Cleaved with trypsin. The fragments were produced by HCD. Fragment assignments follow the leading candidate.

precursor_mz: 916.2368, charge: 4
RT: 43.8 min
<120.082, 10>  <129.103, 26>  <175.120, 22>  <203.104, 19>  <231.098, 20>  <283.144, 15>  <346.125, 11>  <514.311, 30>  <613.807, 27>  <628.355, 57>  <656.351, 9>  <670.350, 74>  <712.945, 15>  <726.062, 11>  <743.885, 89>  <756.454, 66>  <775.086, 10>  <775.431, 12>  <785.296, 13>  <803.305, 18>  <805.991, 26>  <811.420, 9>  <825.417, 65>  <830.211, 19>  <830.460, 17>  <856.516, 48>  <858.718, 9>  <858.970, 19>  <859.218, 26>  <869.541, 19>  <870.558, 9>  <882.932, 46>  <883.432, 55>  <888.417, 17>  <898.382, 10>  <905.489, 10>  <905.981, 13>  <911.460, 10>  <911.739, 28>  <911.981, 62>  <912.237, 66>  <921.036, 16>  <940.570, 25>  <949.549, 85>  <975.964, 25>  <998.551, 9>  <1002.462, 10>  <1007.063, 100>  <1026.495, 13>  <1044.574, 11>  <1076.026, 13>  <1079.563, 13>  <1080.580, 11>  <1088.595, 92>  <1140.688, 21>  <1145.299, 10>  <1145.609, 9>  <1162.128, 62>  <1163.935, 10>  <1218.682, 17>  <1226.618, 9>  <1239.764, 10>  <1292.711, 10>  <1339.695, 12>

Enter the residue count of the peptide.
Number of residues: 32.

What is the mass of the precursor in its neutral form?
That works out to 3660.918 Da: (m/z − 1.00728) × 4.

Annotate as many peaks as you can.
immonium F 120.08, y1 175.12, a2 203.10, b2 231.10, b3 346.13, y4 514.31, b10^2 613.81, y5 628.36, b11^2 670.35, y13^2 712.95, y20^3 726.06, b12^2 743.89, y6 756.45, y21^3 775.09, y15^2 805.99, b13^2 825.42, y16^2 856.52, y30^4 858.72, y30^4+i 858.97, y30^4+2i 859.22, y7 869.54, b14^2 882.93, b14^2+i 883.43, precursor-H2O^4 911.74, precursor-NH3^4 911.98, precursor-NH3^4+i 912.24, y17^2 921.04, y8 940.57, y18^2 949.55, b16^2 975.96, y19-NH3^2 998.55, y19^2 1007.06, b17^2 1026.50, y27^3 1044.57, b18^2 1076.03, y20^2 1088.60, y10 1140.69, y21^2 1162.13, y22^2 1218.68, b10 1226.62, y11 1239.76, b11 1339.70

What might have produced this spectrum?
TEDGKKEKYFLFYDGETVSGKVSLALKNPNKR
Certainty: 0.99
Other contenders: n/a